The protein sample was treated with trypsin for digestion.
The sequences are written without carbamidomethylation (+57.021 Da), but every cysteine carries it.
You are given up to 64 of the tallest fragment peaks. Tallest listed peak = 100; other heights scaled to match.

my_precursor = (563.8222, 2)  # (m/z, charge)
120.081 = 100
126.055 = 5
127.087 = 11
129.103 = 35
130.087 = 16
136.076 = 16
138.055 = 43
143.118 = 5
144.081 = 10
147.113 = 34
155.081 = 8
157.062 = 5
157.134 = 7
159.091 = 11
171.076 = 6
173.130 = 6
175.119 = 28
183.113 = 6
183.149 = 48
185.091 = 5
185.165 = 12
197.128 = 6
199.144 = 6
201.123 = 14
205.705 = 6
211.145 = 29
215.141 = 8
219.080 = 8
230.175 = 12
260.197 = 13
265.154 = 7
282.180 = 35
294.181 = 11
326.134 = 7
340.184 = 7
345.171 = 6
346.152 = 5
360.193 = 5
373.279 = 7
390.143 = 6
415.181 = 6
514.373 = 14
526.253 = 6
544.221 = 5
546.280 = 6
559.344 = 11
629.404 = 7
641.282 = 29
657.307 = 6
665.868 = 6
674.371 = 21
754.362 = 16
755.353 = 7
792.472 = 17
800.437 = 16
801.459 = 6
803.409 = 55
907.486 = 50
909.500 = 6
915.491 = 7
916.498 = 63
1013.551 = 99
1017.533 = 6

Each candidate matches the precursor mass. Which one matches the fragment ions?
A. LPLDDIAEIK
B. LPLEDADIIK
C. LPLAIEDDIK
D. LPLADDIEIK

Answer: B

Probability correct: 0.99
Marked peaks: 129.103 (y1-18), 130.087 (y1-17), 147.113 (y1), 183.149 (a2), 211.145 (b2), 260.197 (y2), 340.184 (internal-PLE), 373.279 (y3), 415.181 (internal-DADI), 526.253 (internal-PLEDA), 559.344 (y5), 674.371 (y6), 754.362 (b7), 803.409 (y7), 916.498 (y8), 1013.551 (y9)